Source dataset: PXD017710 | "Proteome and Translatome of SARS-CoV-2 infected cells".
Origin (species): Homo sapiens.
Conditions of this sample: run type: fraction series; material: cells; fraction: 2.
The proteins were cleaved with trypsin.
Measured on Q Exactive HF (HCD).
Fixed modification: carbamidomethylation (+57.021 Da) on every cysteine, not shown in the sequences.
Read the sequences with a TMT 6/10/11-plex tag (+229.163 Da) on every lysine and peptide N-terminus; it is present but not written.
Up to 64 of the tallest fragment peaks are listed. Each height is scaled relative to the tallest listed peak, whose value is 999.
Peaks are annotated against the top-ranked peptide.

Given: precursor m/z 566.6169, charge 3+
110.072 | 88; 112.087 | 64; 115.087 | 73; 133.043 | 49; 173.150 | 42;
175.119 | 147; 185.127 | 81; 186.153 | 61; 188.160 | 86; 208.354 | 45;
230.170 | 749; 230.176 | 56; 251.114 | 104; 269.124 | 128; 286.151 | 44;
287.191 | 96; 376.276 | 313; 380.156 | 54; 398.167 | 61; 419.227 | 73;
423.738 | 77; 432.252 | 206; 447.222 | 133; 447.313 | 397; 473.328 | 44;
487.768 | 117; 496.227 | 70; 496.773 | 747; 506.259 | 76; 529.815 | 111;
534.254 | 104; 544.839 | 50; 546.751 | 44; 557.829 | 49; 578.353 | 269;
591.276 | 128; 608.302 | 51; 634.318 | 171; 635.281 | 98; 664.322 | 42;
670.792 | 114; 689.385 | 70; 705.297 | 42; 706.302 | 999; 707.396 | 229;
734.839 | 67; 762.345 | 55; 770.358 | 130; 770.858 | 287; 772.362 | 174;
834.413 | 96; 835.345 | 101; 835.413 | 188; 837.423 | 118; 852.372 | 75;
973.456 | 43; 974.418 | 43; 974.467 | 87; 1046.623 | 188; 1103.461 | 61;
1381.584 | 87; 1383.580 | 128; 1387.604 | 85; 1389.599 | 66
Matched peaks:
376.276: y1
447.313: y2
578.353: y3
707.396: y4
432.252: y5^2
496.773: y6^2
287.191: b1
447.222: b2
534.254: b3
591.276: b4
706.302: b5
835.345: b6
496.227: b7^2
689.385: y4-H2O
423.738: y5-NH3^2
487.768: y6-H2O^2
974.418: b7-NH3
1103.461: b8-NH3
419.227: a2
506.259: a3
286.151: ER internal
112.087: R-NH3 immonium
133.043: C(cam) immonium
230.170: intact tag
Proposed sequence: GCSGDEREMAK (99%)
Elemental formula: C62[13C]8H118N18[15N]2O24S2; Error: +0.6 ppm; Matched intensity: 58%; Cleavages seen: 10 of 10; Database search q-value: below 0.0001; Taxon: Homo sapiens; Observed mass: 1696.829 Da